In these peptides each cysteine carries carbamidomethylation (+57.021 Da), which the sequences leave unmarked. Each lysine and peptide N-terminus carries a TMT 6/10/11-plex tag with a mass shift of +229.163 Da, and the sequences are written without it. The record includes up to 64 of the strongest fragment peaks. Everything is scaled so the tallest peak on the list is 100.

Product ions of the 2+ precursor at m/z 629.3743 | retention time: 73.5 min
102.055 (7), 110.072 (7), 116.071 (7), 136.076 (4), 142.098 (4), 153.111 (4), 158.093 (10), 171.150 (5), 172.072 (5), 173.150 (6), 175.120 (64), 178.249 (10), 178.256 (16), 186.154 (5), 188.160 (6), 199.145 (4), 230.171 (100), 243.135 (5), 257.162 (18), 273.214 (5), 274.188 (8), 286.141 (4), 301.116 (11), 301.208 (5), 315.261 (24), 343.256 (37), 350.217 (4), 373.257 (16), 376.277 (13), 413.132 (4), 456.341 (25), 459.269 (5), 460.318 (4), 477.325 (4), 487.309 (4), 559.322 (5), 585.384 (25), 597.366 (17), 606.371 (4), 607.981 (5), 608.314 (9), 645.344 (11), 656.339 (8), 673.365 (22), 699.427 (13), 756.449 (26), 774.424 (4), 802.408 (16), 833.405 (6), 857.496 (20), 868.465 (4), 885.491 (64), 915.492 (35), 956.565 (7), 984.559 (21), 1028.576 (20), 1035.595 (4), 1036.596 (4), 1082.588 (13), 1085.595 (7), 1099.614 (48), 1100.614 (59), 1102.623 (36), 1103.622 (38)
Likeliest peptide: LIQ(+0.98)NGEVVR
Confidence: confident, 99%
Alternative assignments: none found
Mods: deamidation on Q3
Elemental formula: C52[13C]4H97N14[15N]O17
Calculated mass: 1256.7291 Da
Explained intensity: 60%
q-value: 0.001
Taxon: Desulfitobacterium hafniense
Residues whose order the peaks leave open: none
Explained peaks:
m/z 175.120: y1+
m/z 274.188: y2+
m/z 373.257: y3+
m/z 559.322: y5+
m/z 673.365: y6+
m/z 802.408: y7+
m/z 915.492: y8+
m/z 343.256: b1+
m/z 456.341: b2+
m/z 585.384: b3+
m/z 699.427: b4+
m/z 756.449: b5+
m/z 885.491: b6+
m/z 984.559: b7+
m/z 158.093: y1-NH3+
m/z 257.162: y2-NH3+
m/z 656.339: y6-NH3+
m/z 868.465: b6-NH3+
m/z 315.261: a1+
m/z 857.496: a6+
m/z 956.565: a7+
m/z 171.150: internal-VV-CO
m/z 172.072: internal-NG
m/z 199.145: internal-VV
m/z 243.135: internal-IQ(+0.98)
m/z 286.141: internal-GEV
m/z 301.116: internal-Q(+0.98)NG
m/z 102.055: imm. E
m/z 230.171: tag ion

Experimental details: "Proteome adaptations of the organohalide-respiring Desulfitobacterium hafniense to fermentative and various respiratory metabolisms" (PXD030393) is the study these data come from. Taxonomy: Desulfitobacterium hafniense DCB-2. Sample conditions: strain: DCB-2; material: cells; extract: OFF-Gel peptide fraction; fraction: 02. Digestion was done with trypsin. Instrument used: Orbitrap Fusion Lumos. Fragmentation used: HCD.